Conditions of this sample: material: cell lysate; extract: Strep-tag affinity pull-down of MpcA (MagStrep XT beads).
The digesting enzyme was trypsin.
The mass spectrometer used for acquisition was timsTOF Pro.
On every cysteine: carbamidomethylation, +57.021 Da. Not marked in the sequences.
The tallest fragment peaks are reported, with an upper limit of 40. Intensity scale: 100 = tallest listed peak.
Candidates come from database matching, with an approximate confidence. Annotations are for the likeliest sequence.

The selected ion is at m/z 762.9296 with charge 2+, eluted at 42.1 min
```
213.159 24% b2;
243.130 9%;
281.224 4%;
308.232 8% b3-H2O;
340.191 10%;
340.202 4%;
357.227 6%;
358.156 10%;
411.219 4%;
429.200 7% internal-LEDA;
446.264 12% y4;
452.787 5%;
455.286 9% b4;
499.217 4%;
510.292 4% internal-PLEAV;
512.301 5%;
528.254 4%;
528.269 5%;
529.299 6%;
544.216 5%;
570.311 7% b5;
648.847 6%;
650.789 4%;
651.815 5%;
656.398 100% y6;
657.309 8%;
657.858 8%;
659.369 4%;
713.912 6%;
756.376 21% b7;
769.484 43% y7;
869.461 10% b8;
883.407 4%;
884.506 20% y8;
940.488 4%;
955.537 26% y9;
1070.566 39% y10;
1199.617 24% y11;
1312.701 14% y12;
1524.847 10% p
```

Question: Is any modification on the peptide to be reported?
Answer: No, nothing to report.

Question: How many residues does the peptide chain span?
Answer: 14 residues.

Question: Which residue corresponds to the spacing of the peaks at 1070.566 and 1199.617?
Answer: The spacing of 129.051 matches glutamate (E), whose residue mass is 129.043.

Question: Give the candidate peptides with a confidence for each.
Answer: VLLEDADIPLEAVK
Match confidence: firm, 99%
Also possible: n/a

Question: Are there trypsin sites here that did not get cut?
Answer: None.

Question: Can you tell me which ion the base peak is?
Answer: Identity of m/z 656.398: y6 - the last 6 residues (PLEAVK), charge 1+.

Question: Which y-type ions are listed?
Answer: y4, y6, y7, y8, y9, y10, y11 and y12.

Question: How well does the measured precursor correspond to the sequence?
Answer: The m/z should be 762.9296 in theory, so the error is 0.0 ppm.